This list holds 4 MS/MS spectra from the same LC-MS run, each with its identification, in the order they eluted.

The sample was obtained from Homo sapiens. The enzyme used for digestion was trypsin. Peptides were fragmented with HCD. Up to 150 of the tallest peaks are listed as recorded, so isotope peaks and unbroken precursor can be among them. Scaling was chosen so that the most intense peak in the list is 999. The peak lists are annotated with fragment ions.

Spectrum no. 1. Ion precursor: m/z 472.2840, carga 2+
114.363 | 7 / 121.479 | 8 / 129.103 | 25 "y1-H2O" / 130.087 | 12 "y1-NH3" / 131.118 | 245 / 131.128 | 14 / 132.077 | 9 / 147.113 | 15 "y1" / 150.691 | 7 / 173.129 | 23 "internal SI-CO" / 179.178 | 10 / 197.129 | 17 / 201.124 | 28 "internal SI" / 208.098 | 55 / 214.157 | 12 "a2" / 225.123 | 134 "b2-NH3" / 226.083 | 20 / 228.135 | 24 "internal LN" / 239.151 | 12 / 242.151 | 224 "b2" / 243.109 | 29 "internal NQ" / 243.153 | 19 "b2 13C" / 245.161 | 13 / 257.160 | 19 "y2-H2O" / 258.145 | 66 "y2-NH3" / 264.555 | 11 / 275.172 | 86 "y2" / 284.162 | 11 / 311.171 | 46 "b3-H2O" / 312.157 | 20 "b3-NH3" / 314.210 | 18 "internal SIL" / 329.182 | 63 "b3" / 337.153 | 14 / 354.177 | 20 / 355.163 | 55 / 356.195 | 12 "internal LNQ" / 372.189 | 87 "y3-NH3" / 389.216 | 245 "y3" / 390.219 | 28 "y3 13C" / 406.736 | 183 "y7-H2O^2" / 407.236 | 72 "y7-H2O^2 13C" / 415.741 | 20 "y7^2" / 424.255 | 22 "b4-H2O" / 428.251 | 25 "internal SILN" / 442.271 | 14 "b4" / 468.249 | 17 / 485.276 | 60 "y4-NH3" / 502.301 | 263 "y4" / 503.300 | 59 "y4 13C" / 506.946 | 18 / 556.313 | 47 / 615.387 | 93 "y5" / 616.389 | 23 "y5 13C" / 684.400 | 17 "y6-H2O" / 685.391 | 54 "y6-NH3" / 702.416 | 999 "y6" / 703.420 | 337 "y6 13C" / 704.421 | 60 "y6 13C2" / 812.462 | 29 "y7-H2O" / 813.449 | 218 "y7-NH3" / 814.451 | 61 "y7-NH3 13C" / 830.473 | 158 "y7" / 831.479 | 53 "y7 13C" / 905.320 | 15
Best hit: IQSILNQK (confident)

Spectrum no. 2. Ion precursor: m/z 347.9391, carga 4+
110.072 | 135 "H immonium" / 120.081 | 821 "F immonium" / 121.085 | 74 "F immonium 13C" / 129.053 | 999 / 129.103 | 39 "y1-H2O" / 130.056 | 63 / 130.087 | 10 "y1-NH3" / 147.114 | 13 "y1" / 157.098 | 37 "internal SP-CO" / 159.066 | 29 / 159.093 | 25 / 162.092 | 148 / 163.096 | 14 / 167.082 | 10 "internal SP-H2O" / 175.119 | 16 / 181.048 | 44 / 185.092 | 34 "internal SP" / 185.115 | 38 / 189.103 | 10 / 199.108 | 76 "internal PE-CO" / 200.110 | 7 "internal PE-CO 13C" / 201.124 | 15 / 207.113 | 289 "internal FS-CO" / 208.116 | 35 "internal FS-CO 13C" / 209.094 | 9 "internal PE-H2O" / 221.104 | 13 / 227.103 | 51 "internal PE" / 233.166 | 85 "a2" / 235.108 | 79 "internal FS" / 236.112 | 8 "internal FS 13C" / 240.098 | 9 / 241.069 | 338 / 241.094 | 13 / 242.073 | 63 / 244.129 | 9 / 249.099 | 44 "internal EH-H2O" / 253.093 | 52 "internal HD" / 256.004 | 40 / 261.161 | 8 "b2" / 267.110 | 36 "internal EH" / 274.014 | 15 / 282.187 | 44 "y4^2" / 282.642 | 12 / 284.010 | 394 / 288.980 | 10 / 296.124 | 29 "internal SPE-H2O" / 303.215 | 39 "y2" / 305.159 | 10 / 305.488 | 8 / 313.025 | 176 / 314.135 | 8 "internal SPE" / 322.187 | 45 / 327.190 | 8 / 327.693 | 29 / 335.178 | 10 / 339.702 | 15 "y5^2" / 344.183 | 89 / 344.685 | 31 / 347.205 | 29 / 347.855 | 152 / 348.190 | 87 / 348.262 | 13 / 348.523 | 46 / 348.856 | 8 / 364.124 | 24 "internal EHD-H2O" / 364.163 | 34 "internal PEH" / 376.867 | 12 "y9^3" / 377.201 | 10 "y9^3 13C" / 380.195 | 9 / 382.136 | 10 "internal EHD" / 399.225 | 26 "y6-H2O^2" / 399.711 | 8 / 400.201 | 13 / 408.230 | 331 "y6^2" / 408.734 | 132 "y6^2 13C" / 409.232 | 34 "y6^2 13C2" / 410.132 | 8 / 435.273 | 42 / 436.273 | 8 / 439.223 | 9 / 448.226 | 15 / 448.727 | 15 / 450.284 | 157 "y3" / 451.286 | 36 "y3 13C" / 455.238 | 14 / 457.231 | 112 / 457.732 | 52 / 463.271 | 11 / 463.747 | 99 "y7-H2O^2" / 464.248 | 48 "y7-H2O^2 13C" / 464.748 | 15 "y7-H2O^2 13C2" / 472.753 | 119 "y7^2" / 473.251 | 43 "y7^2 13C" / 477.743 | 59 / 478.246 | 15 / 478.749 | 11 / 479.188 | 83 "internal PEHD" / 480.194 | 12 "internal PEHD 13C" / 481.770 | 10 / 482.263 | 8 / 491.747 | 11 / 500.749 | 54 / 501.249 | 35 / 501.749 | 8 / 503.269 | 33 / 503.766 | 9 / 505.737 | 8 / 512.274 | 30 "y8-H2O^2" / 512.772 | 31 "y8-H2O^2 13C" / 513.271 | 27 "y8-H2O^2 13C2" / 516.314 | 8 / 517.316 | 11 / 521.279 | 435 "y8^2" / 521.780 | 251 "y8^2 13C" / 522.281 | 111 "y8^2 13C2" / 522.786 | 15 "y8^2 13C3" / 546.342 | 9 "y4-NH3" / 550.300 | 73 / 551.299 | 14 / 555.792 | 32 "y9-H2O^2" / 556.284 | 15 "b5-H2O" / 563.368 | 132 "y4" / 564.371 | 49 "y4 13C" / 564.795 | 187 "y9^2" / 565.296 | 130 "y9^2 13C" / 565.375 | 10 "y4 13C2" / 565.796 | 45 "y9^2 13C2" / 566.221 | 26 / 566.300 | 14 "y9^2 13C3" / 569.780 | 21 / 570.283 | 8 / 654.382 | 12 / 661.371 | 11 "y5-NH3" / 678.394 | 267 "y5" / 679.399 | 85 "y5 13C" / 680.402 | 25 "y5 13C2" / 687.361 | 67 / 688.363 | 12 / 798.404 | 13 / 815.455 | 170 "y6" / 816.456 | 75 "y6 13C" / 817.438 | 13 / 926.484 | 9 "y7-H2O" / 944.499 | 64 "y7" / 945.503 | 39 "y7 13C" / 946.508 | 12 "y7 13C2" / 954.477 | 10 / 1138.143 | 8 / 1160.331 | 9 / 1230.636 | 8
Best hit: IFSPEHDIFRK (confident)

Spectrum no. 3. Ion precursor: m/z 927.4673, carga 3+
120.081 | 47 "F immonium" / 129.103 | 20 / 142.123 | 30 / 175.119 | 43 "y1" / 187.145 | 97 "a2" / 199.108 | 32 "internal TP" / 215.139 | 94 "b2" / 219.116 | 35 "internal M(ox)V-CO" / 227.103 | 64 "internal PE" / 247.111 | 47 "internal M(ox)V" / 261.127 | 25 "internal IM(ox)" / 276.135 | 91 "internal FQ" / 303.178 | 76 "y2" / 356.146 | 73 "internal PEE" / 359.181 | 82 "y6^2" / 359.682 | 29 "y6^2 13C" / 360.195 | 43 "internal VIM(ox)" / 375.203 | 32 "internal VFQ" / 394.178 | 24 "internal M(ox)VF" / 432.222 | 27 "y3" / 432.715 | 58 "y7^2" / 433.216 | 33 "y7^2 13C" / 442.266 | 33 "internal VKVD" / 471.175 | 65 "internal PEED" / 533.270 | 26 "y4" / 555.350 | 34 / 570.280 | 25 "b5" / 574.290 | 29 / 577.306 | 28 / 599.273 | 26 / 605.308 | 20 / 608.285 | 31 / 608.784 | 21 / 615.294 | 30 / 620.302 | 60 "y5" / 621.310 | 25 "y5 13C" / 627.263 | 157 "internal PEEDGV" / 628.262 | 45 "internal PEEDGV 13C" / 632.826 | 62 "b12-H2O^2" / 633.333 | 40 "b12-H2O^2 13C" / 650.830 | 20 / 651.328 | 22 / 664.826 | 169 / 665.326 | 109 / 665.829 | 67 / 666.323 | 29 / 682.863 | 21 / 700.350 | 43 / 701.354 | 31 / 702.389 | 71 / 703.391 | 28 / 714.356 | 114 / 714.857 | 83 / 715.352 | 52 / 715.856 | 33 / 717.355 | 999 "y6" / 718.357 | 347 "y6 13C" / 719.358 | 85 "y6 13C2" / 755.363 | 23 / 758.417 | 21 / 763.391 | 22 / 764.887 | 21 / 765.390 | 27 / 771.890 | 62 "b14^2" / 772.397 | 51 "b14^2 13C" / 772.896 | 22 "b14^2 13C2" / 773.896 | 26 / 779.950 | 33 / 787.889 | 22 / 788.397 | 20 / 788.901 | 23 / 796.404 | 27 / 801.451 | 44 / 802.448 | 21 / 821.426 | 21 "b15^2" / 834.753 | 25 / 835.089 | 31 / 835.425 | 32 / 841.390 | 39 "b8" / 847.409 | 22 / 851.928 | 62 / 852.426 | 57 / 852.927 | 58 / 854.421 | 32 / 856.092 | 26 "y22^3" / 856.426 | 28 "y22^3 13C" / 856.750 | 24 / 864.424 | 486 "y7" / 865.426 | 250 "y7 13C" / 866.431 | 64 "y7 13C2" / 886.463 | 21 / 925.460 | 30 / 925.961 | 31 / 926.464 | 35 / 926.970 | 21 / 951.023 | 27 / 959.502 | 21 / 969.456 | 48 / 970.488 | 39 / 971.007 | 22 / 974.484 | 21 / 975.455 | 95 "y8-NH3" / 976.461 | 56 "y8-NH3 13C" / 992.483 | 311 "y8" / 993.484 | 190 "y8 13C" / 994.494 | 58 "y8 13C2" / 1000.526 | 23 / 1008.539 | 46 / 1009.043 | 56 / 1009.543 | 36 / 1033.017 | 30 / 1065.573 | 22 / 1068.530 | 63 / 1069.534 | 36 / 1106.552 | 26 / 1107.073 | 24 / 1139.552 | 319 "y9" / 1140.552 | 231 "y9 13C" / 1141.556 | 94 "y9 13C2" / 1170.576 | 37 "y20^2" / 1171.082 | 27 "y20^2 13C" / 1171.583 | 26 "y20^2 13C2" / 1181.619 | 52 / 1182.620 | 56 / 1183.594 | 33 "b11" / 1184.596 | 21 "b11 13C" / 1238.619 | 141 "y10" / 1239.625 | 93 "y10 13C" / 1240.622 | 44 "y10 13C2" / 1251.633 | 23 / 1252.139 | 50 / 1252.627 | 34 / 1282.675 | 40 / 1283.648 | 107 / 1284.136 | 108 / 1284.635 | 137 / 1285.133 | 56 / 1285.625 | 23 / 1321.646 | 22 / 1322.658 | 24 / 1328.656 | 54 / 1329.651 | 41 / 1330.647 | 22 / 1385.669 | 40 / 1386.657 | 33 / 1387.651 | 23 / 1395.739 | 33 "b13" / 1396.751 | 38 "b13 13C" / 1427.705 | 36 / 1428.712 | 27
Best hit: LTPEEDGVKVDVIM(ox)VFQFPSTEQR (confident)

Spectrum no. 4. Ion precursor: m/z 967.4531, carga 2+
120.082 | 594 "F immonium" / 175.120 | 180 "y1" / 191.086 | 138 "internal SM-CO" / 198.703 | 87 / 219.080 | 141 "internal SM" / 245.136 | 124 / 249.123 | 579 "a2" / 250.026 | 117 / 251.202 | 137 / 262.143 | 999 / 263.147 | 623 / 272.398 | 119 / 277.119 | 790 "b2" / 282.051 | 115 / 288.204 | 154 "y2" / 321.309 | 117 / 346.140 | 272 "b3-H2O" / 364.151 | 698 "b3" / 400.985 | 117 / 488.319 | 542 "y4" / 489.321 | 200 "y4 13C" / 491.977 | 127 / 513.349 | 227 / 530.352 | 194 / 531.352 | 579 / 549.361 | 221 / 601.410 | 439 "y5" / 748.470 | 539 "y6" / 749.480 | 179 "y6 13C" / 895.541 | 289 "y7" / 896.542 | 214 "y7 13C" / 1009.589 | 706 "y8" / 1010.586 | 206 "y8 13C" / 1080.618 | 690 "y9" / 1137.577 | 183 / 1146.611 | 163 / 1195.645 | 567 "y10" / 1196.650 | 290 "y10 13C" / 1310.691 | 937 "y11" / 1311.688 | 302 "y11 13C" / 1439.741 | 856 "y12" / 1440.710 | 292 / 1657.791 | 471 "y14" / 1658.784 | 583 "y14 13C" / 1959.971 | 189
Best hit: FESMEDDANFFLSLIR (confident)